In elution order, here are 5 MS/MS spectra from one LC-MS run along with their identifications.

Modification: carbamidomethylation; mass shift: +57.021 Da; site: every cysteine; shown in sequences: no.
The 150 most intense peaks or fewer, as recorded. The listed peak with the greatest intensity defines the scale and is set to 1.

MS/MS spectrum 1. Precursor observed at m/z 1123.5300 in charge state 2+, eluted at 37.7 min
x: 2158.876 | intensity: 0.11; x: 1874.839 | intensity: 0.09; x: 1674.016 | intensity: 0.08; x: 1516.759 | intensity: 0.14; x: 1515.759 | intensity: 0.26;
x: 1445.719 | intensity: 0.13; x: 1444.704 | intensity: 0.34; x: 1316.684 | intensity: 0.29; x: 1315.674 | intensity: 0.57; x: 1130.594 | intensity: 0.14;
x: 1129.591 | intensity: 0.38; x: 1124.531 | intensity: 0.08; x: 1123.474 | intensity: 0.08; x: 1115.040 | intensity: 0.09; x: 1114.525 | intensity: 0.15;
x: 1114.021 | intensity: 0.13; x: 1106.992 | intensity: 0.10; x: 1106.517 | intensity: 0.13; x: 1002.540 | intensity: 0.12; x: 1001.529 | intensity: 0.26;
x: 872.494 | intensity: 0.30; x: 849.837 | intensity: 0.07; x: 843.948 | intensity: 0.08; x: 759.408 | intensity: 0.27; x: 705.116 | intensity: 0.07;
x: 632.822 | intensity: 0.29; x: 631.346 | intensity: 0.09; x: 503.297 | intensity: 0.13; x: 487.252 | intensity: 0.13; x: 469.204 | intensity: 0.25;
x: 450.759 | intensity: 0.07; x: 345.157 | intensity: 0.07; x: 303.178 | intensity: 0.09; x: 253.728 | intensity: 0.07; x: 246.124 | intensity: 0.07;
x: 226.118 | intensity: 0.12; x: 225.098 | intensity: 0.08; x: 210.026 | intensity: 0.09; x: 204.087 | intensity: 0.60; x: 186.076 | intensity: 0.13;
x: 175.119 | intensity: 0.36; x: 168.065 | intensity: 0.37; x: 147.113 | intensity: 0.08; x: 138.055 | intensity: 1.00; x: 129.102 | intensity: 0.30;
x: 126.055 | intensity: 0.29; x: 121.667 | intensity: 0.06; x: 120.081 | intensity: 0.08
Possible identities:
#1 QNKDDEAEWQELQQSIQR via the M+1 peak | strong
Residues whose order the peaks leave open: Q1-K3, D4-E6, S15-I16
Marked peaks: 175.119 y1, 225.098 b2-H2O, 303.178 y2, 469.204 b4-NH3, 503.297 y4, 631.346 y5, 759.408 y6, 872.494 y7, 1001.529 y8, 1002.540 y8 13C, 1114.021 parent-H2O(2+), 1114.525 parent-H2O(2+) 13C, 1129.591 y9, 1130.594 y9 13C, 1315.674 y10, 1316.684 y10 13C, 1444.704 y11, 1445.719 y11 13C, 1515.759 y12, 1516.759 y12 13C, 1874.839 y15

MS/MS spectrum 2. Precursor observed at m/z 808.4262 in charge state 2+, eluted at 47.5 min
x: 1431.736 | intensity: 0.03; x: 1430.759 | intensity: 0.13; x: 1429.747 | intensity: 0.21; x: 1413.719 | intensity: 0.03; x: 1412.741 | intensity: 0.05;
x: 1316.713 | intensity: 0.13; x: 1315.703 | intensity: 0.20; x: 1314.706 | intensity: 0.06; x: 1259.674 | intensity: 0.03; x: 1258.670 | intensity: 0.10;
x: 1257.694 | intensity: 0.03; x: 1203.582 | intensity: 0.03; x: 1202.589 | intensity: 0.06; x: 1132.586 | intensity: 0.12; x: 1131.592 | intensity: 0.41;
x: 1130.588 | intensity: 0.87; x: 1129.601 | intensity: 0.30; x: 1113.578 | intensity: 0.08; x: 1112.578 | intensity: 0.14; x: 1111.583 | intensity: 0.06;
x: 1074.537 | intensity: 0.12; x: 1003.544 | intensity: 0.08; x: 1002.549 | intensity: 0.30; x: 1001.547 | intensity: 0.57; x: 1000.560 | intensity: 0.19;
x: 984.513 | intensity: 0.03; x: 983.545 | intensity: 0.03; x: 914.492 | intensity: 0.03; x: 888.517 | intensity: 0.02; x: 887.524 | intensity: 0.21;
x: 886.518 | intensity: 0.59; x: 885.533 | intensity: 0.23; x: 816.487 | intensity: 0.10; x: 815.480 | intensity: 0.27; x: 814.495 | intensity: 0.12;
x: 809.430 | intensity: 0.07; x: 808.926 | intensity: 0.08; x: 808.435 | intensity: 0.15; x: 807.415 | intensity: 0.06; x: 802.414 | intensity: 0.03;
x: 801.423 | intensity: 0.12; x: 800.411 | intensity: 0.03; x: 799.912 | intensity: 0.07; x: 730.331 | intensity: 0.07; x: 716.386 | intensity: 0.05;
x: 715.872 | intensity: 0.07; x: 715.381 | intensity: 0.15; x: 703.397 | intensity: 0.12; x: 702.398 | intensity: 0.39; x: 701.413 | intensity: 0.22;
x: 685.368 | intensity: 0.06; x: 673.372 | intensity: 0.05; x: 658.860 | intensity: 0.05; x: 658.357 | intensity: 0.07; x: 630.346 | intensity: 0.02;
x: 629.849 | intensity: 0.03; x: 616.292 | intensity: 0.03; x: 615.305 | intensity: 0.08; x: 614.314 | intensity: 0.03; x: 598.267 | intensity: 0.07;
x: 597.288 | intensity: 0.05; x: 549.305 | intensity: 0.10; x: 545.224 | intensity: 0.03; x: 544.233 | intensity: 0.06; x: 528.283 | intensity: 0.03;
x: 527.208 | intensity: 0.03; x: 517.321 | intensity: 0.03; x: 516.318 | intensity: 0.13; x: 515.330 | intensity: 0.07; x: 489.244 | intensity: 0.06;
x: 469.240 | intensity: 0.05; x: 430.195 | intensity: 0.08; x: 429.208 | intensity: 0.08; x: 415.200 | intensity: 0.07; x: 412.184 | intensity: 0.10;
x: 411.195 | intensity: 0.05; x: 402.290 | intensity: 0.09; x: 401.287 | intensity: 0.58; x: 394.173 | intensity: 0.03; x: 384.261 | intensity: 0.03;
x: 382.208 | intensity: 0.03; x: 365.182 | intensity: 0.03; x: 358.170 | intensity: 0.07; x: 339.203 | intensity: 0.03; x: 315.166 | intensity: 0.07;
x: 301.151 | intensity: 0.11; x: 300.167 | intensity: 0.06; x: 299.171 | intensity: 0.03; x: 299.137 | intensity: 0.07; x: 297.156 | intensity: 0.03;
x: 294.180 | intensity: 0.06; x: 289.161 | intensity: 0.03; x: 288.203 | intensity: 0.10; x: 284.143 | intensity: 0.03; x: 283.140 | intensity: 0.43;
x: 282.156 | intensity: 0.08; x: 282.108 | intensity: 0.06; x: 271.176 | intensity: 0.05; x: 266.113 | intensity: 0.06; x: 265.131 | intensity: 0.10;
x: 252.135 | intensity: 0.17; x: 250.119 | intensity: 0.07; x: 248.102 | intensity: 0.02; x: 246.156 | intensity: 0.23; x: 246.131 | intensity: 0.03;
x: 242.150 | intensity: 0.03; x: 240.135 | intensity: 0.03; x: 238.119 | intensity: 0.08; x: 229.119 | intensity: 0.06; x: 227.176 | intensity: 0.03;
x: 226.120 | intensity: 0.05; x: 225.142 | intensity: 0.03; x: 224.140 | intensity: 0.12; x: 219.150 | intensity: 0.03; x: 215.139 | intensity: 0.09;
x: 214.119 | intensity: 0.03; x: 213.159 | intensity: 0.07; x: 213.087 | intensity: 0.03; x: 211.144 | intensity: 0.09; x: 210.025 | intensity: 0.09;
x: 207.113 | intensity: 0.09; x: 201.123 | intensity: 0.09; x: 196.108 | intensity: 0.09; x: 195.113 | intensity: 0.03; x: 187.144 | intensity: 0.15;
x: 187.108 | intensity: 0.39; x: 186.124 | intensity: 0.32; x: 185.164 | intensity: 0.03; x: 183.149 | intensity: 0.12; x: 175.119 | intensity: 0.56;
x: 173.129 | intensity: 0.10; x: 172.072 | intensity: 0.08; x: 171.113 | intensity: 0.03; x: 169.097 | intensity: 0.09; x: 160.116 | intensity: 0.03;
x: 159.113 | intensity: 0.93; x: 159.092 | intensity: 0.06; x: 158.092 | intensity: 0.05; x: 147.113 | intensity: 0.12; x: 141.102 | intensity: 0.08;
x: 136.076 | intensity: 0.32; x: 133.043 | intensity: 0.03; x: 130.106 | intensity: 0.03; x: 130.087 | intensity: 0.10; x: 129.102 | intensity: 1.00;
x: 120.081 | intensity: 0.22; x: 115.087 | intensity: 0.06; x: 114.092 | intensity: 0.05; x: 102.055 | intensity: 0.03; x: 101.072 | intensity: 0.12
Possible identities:
#1 SVNGKEDAIWN[+0.9840]LLR | very strong
Residues whose order the peaks leave open: S1-V2
Marked peaks: 102.055 immonium E, 158.092 y1-NH3, 159.092 immonium W, 159.113 a2, 160.116 a2 13C, 169.097 b2-H2O, 172.072 int. NG, 175.119 y1, 186.124 int. GK, 187.108 b2, 201.123 int. N[+0.9840]L-CO, 214.119 int. VN, 227.176 int. LL, 229.119 int. N[+0.9840]L, 271.176 y2-NH3, 283.140 b3-H2O, 284.143 b3-H2O 13C, 288.203 y2, 297.156 int. GKE-H2O, 300.167 int. NGK, 301.151 b3, 315.166 int. GKE, 358.170 b4, 384.261 y3-NH3, 401.287 y3, 402.290 y3 13C, 415.200 int. IWN[+0.9840], 429.208 int. NGKE, 430.195 int. GKED, 469.240 b5-NH3, 516.318 y4, 517.321 y4 13C, 528.283 int. IWN[+0.9840]L, 615.305 b6, 629.849 y10(2+), 630.346 y10(2+) 13C, 658.357 y11(2+), 658.860 y11(2+) 13C, 685.368 y5-NH3, 702.398 y5, 703.397 y5 13C, 715.381 y12(2+), 730.331 b7, 799.912 parent-NH3(2+), 800.411 parent-NH3(2+) 13C, 815.480 y6, 816.487 y6 13C, 886.518 y7, 887.524 y7 13C, 983.545 y8-H2O, 984.513 y8-NH3, 1001.547 y8, 1002.549 y8 13C, 1112.578 y9-H2O, 1113.578 y9-H2O 13C, 1130.588 y9, 1131.592 y9 13C, 1132.586 y9 13C2, 1258.670 y10, 1259.674 y10 13C, 1315.703 y11, 1316.713 y11 13C, 1412.741 y12-NH3, 1429.747 y12, 1430.759 y12 13C

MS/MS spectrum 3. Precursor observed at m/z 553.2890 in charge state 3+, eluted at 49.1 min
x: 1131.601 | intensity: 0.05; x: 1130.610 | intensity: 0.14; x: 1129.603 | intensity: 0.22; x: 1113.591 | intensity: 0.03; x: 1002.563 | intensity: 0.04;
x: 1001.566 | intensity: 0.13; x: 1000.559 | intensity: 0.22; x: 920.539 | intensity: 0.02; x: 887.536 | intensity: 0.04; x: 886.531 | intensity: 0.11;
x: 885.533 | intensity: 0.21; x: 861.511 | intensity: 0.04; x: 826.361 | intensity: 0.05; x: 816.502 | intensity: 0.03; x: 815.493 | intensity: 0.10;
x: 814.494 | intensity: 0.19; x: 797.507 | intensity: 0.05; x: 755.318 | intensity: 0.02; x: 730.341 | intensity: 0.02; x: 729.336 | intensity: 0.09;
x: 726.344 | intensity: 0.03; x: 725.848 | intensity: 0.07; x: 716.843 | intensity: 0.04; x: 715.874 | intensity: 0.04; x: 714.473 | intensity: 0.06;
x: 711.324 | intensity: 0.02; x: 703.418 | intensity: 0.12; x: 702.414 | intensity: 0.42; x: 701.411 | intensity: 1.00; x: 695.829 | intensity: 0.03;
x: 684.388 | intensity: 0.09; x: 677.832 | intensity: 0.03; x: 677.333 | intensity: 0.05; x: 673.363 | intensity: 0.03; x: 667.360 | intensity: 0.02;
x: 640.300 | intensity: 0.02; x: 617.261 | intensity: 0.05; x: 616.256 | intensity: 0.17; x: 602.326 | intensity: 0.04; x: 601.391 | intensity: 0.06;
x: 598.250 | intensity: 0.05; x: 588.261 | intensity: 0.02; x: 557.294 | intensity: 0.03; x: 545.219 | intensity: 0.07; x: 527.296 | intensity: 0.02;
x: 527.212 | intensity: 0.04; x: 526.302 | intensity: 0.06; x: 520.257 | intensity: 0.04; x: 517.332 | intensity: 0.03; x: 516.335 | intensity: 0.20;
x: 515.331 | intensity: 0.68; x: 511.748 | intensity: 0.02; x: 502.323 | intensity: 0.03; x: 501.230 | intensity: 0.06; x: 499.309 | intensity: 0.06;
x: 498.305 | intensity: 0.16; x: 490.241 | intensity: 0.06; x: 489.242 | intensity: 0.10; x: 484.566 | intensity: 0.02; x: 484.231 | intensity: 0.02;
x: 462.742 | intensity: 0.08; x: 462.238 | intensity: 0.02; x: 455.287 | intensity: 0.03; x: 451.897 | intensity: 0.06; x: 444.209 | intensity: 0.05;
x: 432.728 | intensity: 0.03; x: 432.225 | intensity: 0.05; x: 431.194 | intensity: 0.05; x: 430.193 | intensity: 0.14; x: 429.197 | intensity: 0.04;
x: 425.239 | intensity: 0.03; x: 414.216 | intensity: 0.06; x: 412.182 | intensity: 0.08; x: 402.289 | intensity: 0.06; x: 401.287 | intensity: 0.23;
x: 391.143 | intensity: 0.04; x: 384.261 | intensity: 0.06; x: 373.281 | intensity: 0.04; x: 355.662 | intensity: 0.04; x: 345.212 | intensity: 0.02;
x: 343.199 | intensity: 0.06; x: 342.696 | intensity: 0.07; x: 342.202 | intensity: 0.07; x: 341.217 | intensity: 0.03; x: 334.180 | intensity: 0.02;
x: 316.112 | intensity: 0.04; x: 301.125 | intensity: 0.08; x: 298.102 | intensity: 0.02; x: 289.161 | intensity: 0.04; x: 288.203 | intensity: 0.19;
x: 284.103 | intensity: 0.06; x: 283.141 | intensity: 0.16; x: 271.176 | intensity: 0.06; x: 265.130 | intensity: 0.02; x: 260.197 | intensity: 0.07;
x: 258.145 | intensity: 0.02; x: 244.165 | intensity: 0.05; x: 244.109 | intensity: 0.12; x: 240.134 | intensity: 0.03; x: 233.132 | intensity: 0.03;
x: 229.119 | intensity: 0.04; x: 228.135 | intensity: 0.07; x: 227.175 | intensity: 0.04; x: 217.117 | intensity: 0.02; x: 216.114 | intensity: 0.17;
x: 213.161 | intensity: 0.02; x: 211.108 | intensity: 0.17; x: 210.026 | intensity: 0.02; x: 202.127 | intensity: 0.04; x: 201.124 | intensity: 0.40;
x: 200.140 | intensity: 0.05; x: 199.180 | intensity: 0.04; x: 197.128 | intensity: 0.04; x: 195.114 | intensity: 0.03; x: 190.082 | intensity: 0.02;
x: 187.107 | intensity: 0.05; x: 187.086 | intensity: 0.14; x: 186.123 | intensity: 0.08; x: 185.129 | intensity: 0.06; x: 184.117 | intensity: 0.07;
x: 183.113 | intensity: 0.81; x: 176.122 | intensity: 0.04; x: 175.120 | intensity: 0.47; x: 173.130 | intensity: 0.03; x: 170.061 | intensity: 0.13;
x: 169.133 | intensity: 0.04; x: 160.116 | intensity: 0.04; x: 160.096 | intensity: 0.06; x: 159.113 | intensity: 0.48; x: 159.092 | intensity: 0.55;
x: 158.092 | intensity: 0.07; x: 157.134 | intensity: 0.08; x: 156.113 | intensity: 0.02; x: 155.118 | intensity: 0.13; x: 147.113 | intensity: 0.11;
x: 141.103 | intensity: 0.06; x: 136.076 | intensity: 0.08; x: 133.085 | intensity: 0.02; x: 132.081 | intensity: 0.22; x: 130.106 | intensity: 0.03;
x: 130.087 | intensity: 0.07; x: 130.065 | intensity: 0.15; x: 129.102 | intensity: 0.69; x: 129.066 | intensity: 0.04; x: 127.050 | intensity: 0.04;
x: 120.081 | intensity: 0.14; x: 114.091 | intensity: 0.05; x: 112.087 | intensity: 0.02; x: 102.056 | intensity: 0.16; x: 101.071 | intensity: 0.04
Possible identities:
#1 [+43.0058]-SVNGKEDAIWNLLR | strong
Residues whose order the peaks leave open: S1-K5
Marked peaks: 102.056 immonium E, 112.087 immonium R-NH3, 158.092 y1-NH3, 159.092 immonium W, 160.096 immonium W 13C, 175.120 y1, 176.122 y1 13C, 271.176 y2-NH3, 288.203 y2, 298.102 int. EDA-H2O, 316.112 int. EDA, 341.217 int. NLL, 342.696 y5-NH3(2+), 343.199 y5-NH3(2+) 13C, 384.261 y3-NH3, 401.287 y3, 402.289 y3 13C, 414.216 int. IWN, 429.197 int. EDAI, 430.193 int. GKED, 431.194 int. GKED 13C, 444.209 int. KEDA, 498.305 y4-NH3, 499.309 y4-NH3 13C, 515.331 y4, 516.335 y4 13C, 527.296 int. IWNL, 640.300 b6-H2O, 677.333 b12-NH3(2+), 677.832 b12-NH3(2+) 13C, 684.388 y5-NH3, 701.411 y5, 702.414 y5 13C, 703.418 y5 13C2, 814.494 y6, 815.493 y6 13C, 816.502 y6 13C2, 885.533 y7, 886.531 y7 13C, 887.536 y7 13C2, 1000.559 y8, 1001.566 y8 13C, 1002.563 y8 13C2, 1129.603 y9, 1130.610 y9 13C

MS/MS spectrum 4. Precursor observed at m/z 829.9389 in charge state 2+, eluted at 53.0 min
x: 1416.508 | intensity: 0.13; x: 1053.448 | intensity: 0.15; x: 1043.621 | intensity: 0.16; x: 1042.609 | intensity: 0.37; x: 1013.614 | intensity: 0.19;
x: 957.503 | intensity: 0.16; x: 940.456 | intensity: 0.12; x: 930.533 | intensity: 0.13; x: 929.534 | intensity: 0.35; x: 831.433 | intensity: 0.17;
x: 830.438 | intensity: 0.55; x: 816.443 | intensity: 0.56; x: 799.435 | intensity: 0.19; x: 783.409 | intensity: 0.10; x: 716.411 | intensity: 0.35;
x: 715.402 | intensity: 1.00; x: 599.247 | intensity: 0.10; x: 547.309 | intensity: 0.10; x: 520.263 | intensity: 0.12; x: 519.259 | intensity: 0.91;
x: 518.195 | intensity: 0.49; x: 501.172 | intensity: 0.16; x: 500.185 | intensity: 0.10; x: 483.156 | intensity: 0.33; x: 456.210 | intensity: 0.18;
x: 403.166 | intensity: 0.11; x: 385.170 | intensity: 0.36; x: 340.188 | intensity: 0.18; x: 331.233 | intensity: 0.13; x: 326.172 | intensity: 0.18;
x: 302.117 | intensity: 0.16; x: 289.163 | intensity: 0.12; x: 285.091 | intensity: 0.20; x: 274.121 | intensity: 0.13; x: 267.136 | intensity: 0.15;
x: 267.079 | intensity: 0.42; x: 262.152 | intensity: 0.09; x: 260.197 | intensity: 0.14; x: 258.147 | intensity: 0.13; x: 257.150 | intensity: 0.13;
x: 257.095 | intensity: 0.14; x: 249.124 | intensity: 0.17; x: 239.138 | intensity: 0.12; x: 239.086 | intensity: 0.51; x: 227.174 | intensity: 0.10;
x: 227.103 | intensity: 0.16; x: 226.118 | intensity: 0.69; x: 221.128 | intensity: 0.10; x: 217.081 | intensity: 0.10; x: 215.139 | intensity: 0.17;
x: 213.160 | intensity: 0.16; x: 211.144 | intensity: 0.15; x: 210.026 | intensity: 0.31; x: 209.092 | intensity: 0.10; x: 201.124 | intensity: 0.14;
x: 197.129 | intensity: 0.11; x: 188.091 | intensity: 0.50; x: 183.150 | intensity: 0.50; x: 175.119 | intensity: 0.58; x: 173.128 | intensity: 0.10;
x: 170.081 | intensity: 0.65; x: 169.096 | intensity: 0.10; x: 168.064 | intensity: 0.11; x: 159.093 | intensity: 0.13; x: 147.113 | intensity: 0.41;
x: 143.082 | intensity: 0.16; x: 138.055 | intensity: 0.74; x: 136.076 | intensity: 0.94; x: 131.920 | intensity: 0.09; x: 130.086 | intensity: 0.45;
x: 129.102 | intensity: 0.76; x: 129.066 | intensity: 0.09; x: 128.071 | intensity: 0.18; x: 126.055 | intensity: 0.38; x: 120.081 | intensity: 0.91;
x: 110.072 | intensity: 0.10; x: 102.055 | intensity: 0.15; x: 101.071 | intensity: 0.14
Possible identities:
#1 [+42.0106]-QMTDVLLTPATDALK | very strong
Residues whose order the peaks leave open: Q1-M2, P9-A10, T11-D12
Marked peaks: 101.071 immonium Q, 129.102 y1-H2O, 130.086 y1-NH3, 143.082 a1, 147.113 y1, 260.197 y2, 274.121 a2, 285.091 b2-NH3, 302.117 b2, 331.233 y3, 385.170 int. PATD, 403.166 b3, 456.210 int. PATDA, 500.185 b4-H2O, 501.172 b4-NH3, 518.195 b4, 547.309 y5, 599.247 b5-H2O, 715.402 y7, 716.411 y7 13C, 816.443 y8, 929.534 y9, 930.533 y9 13C, 1042.609 y10, 1043.621 y10 13C

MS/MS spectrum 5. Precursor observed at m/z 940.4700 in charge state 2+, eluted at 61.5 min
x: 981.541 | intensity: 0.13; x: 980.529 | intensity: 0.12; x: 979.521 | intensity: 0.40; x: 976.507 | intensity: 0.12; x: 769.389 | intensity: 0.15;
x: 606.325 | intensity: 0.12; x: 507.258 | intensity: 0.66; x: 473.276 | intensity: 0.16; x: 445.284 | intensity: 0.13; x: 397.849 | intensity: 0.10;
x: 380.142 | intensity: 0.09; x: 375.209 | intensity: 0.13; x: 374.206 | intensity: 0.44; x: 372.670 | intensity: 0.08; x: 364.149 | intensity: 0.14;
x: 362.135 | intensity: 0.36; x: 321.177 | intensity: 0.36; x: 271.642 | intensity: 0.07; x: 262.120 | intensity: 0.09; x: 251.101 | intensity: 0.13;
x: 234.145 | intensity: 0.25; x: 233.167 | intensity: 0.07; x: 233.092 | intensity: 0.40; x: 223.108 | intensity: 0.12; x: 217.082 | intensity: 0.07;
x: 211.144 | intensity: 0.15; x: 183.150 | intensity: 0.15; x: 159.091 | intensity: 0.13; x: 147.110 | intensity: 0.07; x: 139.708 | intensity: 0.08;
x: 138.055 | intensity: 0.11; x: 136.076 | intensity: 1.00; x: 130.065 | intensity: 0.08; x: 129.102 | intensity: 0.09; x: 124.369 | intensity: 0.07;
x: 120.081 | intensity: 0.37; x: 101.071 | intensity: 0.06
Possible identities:
#1 YSQ[+0.9840]FINFPIYVWSSK | very strong
Residues whose order the peaks leave open: Y1-S2, F4-F7, P8-I9
Marked peaks: 120.081 immonium F, 129.102 y1-H2O, 136.076 immonium Y, 147.110 y1, 159.091 immonium W, 183.150 int. PI-CO, 211.144 int. PI, 217.082 int. SQ[+0.9840], 223.108 a2, 233.092 b2-H2O, 234.145 y2, 251.101 b2, 262.120 int. NF, 321.177 y3, 362.135 b3-H2O, 364.149 int. SQ[+0.9840]F, 374.206 int. PIY, 375.209 int. PIY 13C, 380.142 b3, 473.276 int. PIYV, 507.258 y4, 606.325 y5, 769.389 y6, 979.521 y8, 980.529 y8 13C

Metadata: Species of origin: Homo sapiens. Experimental condition: material: ejaculated spermatozoa. Protease for the digest: trypsin. Fragmentation technique: HCD.